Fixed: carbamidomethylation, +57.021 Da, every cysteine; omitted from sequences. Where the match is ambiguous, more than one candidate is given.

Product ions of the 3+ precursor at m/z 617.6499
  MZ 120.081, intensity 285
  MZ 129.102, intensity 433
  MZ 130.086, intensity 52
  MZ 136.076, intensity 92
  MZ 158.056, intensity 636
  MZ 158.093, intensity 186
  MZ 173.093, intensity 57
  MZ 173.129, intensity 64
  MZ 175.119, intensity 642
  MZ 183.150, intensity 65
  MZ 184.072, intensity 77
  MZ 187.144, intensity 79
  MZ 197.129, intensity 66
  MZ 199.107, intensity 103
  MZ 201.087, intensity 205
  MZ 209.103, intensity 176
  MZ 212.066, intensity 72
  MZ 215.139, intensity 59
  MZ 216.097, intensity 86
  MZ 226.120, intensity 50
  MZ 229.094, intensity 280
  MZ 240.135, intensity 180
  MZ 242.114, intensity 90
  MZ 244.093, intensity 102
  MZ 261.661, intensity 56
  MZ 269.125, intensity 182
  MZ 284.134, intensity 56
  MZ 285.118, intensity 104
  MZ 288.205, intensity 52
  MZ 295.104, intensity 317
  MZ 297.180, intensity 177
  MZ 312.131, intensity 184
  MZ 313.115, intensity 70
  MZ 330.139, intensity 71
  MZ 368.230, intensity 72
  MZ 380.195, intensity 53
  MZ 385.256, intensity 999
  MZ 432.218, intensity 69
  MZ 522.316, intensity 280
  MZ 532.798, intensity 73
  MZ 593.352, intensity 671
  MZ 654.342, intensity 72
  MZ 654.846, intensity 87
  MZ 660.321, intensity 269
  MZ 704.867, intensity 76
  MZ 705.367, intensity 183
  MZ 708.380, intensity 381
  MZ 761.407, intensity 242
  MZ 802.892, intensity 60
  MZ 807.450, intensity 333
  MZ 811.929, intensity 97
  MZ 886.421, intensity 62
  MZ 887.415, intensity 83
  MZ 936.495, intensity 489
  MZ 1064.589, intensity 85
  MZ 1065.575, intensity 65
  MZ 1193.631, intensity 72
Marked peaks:
b1 158.056
y1-NH3 158.093
int(AT) 173.093
y1 175.119
int(TL-CO) 187.144
int(TL-H2O) 197.129
int(AH) 209.103
b2-NH3 212.066
int(TL) 215.139
int(TN) 216.097
b2 229.094
int(NE) 244.093
y4++ 261.661
y2 288.205
y5++ 297.180
b3-H2O 312.131
b3-NH3 313.115
b3 330.139
y3-NH3 368.230
y3 385.256
y4 522.316
y9++ 532.798
y5 593.352
y11++ 654.342
y11++ isotope 654.846
y12++ 704.867
y6 708.380
y13++ 761.407
y7 807.450
y14++ 811.929
y8 936.495
y9 1064.589
y10 1193.631
Leading candidate: (+43.01)-NATLTNEKEVDAHPIR, fair; or (+43.01)-NATLTNEKEVDAHPLR, speculative
I/L variants: identical fragment masses.
Measured neutral mass: 1849.928 Da

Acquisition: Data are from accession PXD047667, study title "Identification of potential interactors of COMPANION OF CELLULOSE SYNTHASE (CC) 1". Species sampled: Arabidopsis thaliana. Recorded for this sample: material: seedlings; time: 10 days growth; medium: liquid half-strength Murashige and Skoog with 1% sucrose; extract: microsomal fraction, anti-GFP immunoprecipitation. The peptides result from digestion with trypsin. The spectra come from Q Exactive HF, and fragmentation was by HCD.